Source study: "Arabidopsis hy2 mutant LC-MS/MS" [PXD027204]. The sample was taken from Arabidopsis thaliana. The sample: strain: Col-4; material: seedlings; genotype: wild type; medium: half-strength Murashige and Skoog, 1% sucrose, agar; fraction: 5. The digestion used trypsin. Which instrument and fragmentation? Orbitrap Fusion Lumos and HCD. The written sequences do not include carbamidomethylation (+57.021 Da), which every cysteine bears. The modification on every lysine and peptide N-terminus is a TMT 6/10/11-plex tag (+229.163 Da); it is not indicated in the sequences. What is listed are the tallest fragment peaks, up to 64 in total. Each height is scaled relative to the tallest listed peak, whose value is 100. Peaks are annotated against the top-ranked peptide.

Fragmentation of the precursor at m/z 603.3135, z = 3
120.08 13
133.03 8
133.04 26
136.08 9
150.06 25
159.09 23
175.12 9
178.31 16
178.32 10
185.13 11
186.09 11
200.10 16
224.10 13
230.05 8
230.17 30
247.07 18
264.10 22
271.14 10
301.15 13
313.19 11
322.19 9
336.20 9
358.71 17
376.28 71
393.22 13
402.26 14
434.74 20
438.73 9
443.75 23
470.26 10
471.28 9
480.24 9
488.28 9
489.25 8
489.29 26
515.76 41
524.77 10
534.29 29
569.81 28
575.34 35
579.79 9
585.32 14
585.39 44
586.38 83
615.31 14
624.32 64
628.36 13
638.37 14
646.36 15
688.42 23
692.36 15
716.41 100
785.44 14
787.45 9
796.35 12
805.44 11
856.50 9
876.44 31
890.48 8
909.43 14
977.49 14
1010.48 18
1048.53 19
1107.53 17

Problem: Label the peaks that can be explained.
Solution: 150.06 [y1], 264.10 [y2], 402.26 [b2], 489.29 [b3], 716.41 [b5], 876.44 [b6], 977.49 [b7], 1048.53 [b8], 247.07 [y2-17], 615.31 [y6-17], 471.28 [b3-18], 585.32 [b4-18], 688.42 [a5], 271.14 [AQA internal], 301.15 [TAQ internal], 313.19 [QAL internal], 133.04 [immonium C(cam)], 230.17 [whole tag]

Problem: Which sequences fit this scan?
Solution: ATSNICTAQALLANM
ID confidence: 99%

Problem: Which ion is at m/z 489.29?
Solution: The signal at m/z 489.29 is annotated b3: the first 3 residues (ATS), charge 1+.

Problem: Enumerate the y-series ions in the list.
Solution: y1 and y2.